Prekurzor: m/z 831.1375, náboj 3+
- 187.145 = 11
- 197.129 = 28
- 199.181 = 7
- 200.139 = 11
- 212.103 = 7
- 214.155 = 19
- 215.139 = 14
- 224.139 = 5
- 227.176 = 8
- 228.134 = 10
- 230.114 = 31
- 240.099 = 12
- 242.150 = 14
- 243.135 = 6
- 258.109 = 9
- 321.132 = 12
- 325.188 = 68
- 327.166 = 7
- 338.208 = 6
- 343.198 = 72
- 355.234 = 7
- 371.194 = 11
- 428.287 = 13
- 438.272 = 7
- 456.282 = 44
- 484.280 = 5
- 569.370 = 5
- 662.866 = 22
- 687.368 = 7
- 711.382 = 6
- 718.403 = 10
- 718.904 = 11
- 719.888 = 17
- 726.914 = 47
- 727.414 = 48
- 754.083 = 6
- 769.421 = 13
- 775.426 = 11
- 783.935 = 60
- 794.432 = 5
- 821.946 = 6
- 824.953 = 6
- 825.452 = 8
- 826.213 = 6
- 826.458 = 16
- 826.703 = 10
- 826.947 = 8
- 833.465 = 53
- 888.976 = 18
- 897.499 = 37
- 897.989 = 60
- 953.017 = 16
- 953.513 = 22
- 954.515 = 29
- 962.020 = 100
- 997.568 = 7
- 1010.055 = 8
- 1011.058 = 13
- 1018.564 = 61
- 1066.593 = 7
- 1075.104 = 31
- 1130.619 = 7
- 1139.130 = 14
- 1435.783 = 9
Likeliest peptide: ITQLIEQVNPGGQVWNVRVGRK (prob. 0.90)
Chemical formula: C110H183N35O31
Monoisotopic mass: 2490.3819 Da
Precursor mass error: +3.5 ppm
Intensity explained: 78%
Bond coverage: 9 of 21
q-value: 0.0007
Observed mass: 2490.391 Da
Fragment assignments: 726.914 -> y(13)(2+); 783.935 -> y(14)(2+); 833.465 -> y(15)(2+); 897.499 -> y(16)(2+); 962.020 -> y(17)(2+); 1018.564 -> y(18)(2+); 1075.104 -> y(19)(2+); 1139.130 -> y(20)(2+); 215.139 -> b(2); 343.198 -> b(3); 456.282 -> b(4); 569.370 -> b(5); 1066.593 -> b(19)(2+); 997.568 -> y(8)-NH3; 1435.783 -> y(13)-NH3; 718.403 -> y(13)-NH3(2+); 775.426 -> y(14)-NH3(2+); 824.953 -> y(15)-NH3(2+); 953.017 -> y(17)-H2O(2+); 953.513 -> y(17)-NH3(2+); 1010.055 -> y(18)-NH3(2+); 1130.619 -> y(20)-NH3(2+); 197.129 -> b(2)-H2O; 325.188 -> b(3)-H2O; 438.272 -> b(4)-H2O; 187.145 -> a(2); 428.287 -> a(4); 199.181 -> internal-LI-CO; 200.139 -> internal-QV-CO; 212.103 -> internal-NP; 214.155 -> internal-QL-CO; 227.176 -> internal-LI; 228.134 -> internal-QV; 230.114 -> internal-TQ; 240.099 -> internal-EQ-H2O; 242.150 -> internal-QL; 243.135 -> internal-IE; 258.109 -> internal-EQ; 355.234 -> internal-QLI; 371.194 -> internal-IEQ; 484.280 -> internal-QLIE; 718.904 -> y(13)-NH3(2+) M+1; 727.414 -> y(13)(2+) M+1; 825.452 -> y(15)-NH3(2+) M+1

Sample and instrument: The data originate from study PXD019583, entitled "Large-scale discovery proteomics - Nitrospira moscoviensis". The sample comes from Nitrospira moscoviensis. The sample: strain: M-1; genome: NZ_CP011801.1; material: cells; medium: NOB mineral salts medium with nitrite; setting: membrane bioreactor, steady state; extract: membrane protein fraction (DDM solubilised). Protease: trypsin. Spectra from Q Exactive.